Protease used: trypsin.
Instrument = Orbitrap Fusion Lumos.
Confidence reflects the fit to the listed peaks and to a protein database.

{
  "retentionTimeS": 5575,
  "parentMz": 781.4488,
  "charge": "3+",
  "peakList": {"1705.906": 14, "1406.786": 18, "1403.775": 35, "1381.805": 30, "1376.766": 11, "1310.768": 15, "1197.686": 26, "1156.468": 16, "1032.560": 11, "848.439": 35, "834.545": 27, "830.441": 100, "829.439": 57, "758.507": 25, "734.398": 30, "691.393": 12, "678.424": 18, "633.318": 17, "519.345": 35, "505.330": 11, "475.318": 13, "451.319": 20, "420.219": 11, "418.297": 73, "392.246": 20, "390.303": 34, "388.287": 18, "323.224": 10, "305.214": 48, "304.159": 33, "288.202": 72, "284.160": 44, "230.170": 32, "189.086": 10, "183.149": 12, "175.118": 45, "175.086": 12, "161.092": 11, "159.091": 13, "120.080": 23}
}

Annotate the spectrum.
F immonium at 120.08, y1 at 175.12, cleaved tag at 305.21, b1 at 392.25, b2 at 505.33, b4 at 734.40, y4 at 834.55, b5 at 848.44, b7 at 1032.56, y7 at 1197.69, y8 at 1310.77, y9 at 1381.81

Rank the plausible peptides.
[TMTpro]-SINDNIAIFTDVQK[TMTpro]R (99%)

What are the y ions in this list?
y1, y4, y7, y8 and y9.

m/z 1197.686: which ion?
m/z 1197.686 is due to y7, that is, the last 7 residues (FTDVQKR), charge 1+.